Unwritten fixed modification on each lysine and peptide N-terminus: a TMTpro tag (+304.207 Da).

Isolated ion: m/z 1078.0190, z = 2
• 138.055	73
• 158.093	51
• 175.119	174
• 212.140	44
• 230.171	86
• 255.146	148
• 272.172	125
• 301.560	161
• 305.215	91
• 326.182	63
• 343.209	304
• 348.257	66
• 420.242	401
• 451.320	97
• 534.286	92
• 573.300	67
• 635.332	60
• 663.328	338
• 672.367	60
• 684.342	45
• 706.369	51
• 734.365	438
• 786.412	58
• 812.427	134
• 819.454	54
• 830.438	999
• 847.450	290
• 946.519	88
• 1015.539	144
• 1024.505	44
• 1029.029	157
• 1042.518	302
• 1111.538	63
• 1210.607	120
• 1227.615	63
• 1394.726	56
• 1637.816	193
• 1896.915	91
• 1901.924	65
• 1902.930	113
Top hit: DGGEALVS[Phospho]PDGTVTEAPR, probability 99%
Precursor mass error: +3.2 ppm | Explained intensity: 85% | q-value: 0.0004 | Protein: Putative adenosylhomocysteinase 3 (Ahcyl2, Q68FL4) | Protein positions: 102-119 | Observed mass: 2154.023 Da
Annotated peaks: {"y8": 830.438, "b5": 734.365, "b1": 420.242, "b4": 663.328, "y3": 343.209, "y10": 1042.518, "b6": 847.450, "y17-H3PO4": 1637.816, "y1": 175.119, "precursor-H3PO4(2+)": 1029.029, "y2-NH3": 255.146, "b8-H3PO4": 1015.539, "y8-H2O": 812.427, "y2": 272.172, "y12-H3PO4": 1210.607, "b3": 534.286, "cleaved tag": 305.215, "b7": 946.519, "y5": 573.300, "y11-H3PO4": 1111.538, "b10-H3PO4": 1227.615, "y3-NH3": 326.182, "y6": 672.367, "a4": 635.332, "y14-H3PO4": 1394.726, "a6": 819.454, "y1-NH3": 158.093, "a5": 706.369, "y10-H2O": 1024.505}

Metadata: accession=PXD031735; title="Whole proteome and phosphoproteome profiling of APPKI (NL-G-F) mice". In terms of species, the sample is from Mus musculus. Brains lysed, digested, labeled with 16 TMT tags and pooled; basic pH RP fractionation, 95% phosphopeptide enrichment and 5% whole proteome; nano-LC 2.5 h (proteome) or 4 h (phospho) gradient on Q Exactive HF. Sample details: material: brain. The proteins underwent trypsin digestion. Instrument: Q Exactive HF, HCD.